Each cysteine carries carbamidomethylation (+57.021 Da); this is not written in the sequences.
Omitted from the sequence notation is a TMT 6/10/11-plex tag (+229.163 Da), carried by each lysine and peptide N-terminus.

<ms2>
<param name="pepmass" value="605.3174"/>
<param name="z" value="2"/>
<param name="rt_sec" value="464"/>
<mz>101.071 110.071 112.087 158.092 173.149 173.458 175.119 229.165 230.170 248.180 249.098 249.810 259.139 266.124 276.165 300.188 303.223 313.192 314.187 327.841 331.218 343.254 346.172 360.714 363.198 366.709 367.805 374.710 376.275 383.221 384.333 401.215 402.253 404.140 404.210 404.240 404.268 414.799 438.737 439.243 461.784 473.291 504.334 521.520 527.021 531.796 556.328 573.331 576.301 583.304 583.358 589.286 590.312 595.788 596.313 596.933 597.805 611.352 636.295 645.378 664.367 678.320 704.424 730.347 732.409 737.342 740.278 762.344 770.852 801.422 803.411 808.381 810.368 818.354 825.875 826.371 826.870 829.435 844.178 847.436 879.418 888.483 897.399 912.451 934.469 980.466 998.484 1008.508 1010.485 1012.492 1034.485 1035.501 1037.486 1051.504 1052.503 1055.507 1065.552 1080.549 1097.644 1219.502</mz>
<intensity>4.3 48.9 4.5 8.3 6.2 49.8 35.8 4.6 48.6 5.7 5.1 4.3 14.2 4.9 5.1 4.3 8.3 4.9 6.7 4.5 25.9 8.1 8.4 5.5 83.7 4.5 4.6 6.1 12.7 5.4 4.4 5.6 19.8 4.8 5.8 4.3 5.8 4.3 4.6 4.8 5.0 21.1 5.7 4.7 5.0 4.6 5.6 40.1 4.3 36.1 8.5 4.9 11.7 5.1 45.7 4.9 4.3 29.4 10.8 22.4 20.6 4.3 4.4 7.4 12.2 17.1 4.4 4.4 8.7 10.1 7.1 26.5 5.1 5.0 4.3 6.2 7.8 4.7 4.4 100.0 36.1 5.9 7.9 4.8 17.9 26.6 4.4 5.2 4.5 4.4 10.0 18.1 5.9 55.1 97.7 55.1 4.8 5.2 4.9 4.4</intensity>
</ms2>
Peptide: TAATASDSTR
Confidence: 0.99
Other possibilities: nothing close
Precursor mass error: +0.2 ppm | Explained intensity: 40% | Bonds covered: 9 of 9 | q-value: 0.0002 | Protein: NEDD8-conjugating enzyme UBE2F (UBE2F, Q969M7) | Protein's organism: Homo sapiens | Observed mass: 1208.620 Da | Order not fixed by the main ion series: none
Fragment ions: {"112.087": "imm(R-NH3)", "158.092": "y1-NH3", "175.119": "y1", "230.170": "intact tag", "259.139": "y2-NH3", "276.165": "y2", "303.223": "a1", "331.218": "b1", "346.172": "y3-NH3", "363.198": "y3", "402.253": "b2", "473.291": "b3", "556.328": "b4-H2O", "596.313": "prec-H2O^2+", "636.295": "y6", "645.378": "b5", "732.409": "b6", "737.342": "y7", "808.381": "y8", "847.436": "b7", "879.418": "y9", "934.469": "b8"}

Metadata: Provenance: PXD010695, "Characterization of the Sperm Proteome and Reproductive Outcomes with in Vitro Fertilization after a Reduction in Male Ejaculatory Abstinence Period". Material from Homo sapiens was analysed. Experimental condition: material: sperm from semen; clinical group: normal. Proteins were cut into peptides with trypsin. How were the spectra acquired? On Orbitrap Fusion, using HCD.